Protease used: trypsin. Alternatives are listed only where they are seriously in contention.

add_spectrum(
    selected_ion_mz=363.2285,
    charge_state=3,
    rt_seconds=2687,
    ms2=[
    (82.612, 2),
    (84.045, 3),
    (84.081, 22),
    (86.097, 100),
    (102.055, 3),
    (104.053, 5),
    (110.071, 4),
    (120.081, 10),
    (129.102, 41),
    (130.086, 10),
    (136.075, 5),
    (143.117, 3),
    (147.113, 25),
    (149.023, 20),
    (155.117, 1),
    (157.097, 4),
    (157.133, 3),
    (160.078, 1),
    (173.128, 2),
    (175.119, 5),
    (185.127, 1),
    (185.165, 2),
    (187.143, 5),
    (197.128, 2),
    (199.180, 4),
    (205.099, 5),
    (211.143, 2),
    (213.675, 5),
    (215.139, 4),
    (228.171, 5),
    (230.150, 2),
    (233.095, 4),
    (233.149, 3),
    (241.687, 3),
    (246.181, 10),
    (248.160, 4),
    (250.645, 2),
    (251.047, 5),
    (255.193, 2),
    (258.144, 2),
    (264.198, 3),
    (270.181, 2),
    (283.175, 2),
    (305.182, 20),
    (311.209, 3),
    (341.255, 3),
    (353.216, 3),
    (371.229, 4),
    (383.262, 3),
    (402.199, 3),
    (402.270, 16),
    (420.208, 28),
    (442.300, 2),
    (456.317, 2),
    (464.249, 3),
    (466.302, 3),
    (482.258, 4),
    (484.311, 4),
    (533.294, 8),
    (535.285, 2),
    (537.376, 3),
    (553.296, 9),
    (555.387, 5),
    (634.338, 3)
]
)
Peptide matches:
1. VKIITIDGTK (firm, 99%)
Modifications: none
Elemental formula: C49H90N12O15
Intensity explained: 63%
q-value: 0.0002
Peak annotations:
- 147.113: y1+
- 248.160: y2+
- 305.182: y3+
- 420.208: y4+
- 533.294: y5+
- 634.338: y6+
- 228.171: b2+
- 341.255: b3+
- 555.387: b5+
- 129.102: y1-H2O+
- 130.086: y1-NH3+
- 230.150: y2-H2O+
- 402.199: y4-H2O+
- 258.144: y5-H2O++
- 211.143: b2-NH3+
- 537.376: b5-H2O+
- 187.143: int(IT-CO)
- 197.128: int(IT-H2O)
- 215.139: int(IT)
- 456.317: int(KIIT)
- 84.081: imm. K-NH3
- 86.097: imm. L/I